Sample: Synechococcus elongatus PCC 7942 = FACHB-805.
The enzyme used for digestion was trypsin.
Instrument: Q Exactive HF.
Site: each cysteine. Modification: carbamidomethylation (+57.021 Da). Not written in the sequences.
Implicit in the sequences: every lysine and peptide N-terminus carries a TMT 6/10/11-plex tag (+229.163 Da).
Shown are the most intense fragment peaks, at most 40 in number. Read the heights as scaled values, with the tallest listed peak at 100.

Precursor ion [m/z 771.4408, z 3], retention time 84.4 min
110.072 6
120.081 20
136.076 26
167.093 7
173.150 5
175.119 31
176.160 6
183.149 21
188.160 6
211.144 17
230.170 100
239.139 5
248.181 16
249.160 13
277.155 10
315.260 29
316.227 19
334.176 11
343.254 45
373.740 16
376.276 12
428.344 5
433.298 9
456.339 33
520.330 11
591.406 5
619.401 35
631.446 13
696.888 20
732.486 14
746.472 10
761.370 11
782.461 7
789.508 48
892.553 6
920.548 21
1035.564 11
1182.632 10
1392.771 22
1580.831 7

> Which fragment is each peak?
m/z 120.081: imm F
m/z 136.076: imm Y
m/z 175.119: y1
m/z 183.149: internal PL-CO
m/z 211.144: internal PL
m/z 230.170: tag ion
m/z 249.160: internal IY-CO
m/z 277.155: internal IY
m/z 315.260: a1
m/z 316.227: y3++
m/z 334.176: internal YLG
m/z 343.254: b1
m/z 373.740: y4++
m/z 428.344: a2
m/z 456.339: b2
m/z 591.406: a3
m/z 619.401: b3
m/z 631.446: y3
m/z 696.888: y10++
m/z 732.486: b4
m/z 746.472: y4
m/z 789.508: b5
m/z 892.553: a6
m/z 920.548: b6
m/z 1035.564: y7
m/z 1182.632: y8
m/z 1392.771: y10
m/z 1580.831: y12

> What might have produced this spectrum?
IIYLGMPLFSSDDVKR
P(correct): 99%

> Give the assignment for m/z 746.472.
The peak at m/z 746.472 belongs to y4, i.e. the last 4 residues (DVKR), charge 1+.